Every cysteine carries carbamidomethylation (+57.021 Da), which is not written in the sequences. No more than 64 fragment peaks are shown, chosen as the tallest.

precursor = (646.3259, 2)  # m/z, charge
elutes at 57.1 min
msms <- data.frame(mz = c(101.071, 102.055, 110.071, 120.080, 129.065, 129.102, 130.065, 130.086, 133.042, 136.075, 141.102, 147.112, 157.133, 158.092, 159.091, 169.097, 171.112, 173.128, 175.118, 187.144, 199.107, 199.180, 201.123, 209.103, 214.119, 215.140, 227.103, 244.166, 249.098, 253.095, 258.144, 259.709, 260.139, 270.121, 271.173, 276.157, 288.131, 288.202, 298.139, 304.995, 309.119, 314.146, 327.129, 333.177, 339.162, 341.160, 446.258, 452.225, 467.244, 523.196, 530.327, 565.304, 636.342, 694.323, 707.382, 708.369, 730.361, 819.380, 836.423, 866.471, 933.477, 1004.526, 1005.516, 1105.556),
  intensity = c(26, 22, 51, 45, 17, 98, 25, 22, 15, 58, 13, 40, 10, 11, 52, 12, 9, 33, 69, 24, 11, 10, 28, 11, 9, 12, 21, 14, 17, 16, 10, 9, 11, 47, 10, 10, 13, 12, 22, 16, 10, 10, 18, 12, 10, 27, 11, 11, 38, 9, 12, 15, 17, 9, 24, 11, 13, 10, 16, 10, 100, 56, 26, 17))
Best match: WTAPEAALYNR
Match confidence: near certain
Close rivals: none found
Molecular formula: C59H86N16O17
Calculated monoisotopic mass: 1290.6357 Da
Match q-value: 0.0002
Precursor neutral mass: 1290.637 Da
Order taken from the database: Y9-N10
Labelled peaks: 102.055: imm. E, 136.075: imm. Y, 141.102: AP-28 internal, 158.092: y1-17, 159.091: imm. W, 169.097: AP internal, 175.118: y1, 199.107: PE-28 internal, 227.103: PE internal, 260.139: a2, 270.121: b2-18, 288.131: b2, 298.139: APE internal, 341.160: b3-18, 452.225: y3, 467.244: y8(2+), 565.304: y4, 636.342: y5, 707.382: y6, 836.423: y7, 933.477: y8, 1004.526: y9, 1105.556: y10

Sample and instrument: Enzyme: trypsin. Instrument: Q Exactive HF-X; fragmentation: HCD.